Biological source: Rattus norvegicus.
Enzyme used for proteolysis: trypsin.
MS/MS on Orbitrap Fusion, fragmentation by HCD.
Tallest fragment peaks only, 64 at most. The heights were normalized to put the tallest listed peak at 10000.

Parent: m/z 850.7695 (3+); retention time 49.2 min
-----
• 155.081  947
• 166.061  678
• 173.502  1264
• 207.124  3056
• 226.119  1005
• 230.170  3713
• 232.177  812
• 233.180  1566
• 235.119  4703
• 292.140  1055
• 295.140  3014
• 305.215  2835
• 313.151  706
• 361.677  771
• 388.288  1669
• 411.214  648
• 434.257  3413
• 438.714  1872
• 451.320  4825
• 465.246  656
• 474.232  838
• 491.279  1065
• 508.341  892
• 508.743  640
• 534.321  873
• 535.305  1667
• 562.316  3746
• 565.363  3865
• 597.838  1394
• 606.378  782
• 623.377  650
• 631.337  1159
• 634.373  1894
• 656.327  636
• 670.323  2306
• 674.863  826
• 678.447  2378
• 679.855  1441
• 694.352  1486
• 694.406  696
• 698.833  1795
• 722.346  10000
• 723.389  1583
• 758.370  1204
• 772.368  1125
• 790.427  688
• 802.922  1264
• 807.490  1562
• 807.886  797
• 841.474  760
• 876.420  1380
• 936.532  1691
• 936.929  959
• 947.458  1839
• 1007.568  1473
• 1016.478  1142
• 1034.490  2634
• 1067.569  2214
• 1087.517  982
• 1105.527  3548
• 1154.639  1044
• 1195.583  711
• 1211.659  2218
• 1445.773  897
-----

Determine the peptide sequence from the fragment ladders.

For the precursor at m/z 850.7695 in charge state 3+, the neutral mass is 2549.287 Da.

For the y series, read from the C-terminus and start from water plus a proton (19.018):
y1 451.320: +432.302 = K(+304.21)
y2 565.363: +114.043 = N
y3 678.447: +113.084 = L/I
y4 807.490: +129.043 = E
y5 936.532: +129.042 = E
y6 1007.568: +71.036 = A
y7 1154.639: +147.071 = F
y8 1211.659: +57.020 = G
y10 1445.773: +234.114 = a gap, perhaps A + Y, or F + S, or H + P
From: last y ion; to: whole peptide (MH+); difference: 1104.52 = a stretch of undetermined residues

For the b series, read from the N-terminus and start from a proton (1.007):
b1 434.257: +433.250 = E with the terminal +304.21
b2 491.279: +57.022 = G
b3 562.316: +71.037 = A
b4 722.346: +160.030 = C(+57.02)
b6 876.420: +154.074 = a gap, perhaps G + P
b7 947.458: +71.038 = A
b8 1034.490: +87.032 = S
b9 1105.527: +71.037 = A

What the steps support is (+304.21)-EGAC(+57.02)[154.074 Da]ASA[234.114 Da]GFAEELNK(+304.21); they leave the rest open. Each L may be isoleucine.

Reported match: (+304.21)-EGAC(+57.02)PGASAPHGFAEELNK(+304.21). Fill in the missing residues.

154.074 Da is PG, whose residues add up to 154.074.
234.114 Da is PH, whose residues add up to 234.112.
Total: 2549.283 Da calculated, 2549.287 Da from the precursor.

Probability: 0.99
What each peak is: 155.081 = PG internal; 207.124 = PH-CO internal; 226.119 = PGA internal; 235.119 = PH internal; 292.140 = PHG internal; 305.215 = whole tag; 313.151 = PGAS internal; 434.257 = b1; 451.320 = y1; 491.279 = b2; 534.321 = a3; 562.316 = b3; 565.363 = y2; 670.323 = b11++; 674.863 = y9++; 678.447 = y3; 694.352 = a4; 698.833 = b12++; 722.346 = b4; 723.389 = y10++; 772.368 = b13++; 807.490 = y4; 807.886 = b14++; 876.420 = b6; 936.532 = y5; 936.929 = b16++; 947.458 = b7; 1007.568 = y6; 1016.478 = b8-H2O; 1034.490 = b8; 1087.517 = b9-H2O; 1105.527 = b9; 1154.639 = y7; 1211.659 = y8; 1445.773 = y10